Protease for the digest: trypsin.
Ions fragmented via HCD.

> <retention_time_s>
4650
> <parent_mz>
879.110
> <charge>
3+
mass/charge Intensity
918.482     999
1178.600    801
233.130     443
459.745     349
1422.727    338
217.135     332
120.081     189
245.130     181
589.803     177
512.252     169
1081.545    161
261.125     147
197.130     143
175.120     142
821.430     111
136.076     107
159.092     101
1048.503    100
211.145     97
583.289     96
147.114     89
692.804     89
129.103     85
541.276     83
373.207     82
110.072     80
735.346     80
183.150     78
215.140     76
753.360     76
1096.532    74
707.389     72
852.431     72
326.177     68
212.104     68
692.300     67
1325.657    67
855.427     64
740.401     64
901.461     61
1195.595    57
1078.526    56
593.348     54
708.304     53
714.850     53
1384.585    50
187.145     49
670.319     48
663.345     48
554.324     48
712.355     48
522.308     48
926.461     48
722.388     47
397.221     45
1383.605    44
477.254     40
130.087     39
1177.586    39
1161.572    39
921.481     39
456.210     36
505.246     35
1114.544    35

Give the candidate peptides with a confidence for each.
{"LTEPLWDASTVPFPYPNNATFVR": "99%"}

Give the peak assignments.
175.120 = y1, 522.308 = y4, 593.348 = y5, 707.389 = y6, 821.430 = y7, 918.482 = y8, 459.745 = y8 2+, 1081.545 = y9, 541.276 = y9 2+, 1178.600 = y10, 589.803 = y10 2+, 1325.657 = y11, 663.345 = y11 2+, 1422.727 = y12, 215.140 = b2, 554.324 = b5, 740.401 = b6, 855.427 = b7, 926.461 = b8, 1114.544 = b10, 901.461 = y8-NH3, 1161.572 = y10-NH3, 197.130 = b2-H2O, 326.177 = b3-H2O, 722.388 = b6-H2O, 1096.532 = b10-H2O, 1195.595 = b11-H2O, 187.145 = a2, 183.150 = internal-PL-CO, 211.145 = internal-PL, 212.104 = internal-PN, 217.135 = internal-PF-CO, 233.130 = internal-PY-CO, 245.130 = internal-PF, 261.125 = internal-PY, 505.246 = internal-PFPY, 512.252 = internal-PLWD, 583.289 = internal-PLWDA, 670.319 = internal-PLWDAS, 120.081 = Imm-F, 136.076 = Imm-Y, 159.092 = Imm-W

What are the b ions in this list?
b2, b5, b6, b7, b8 and b10.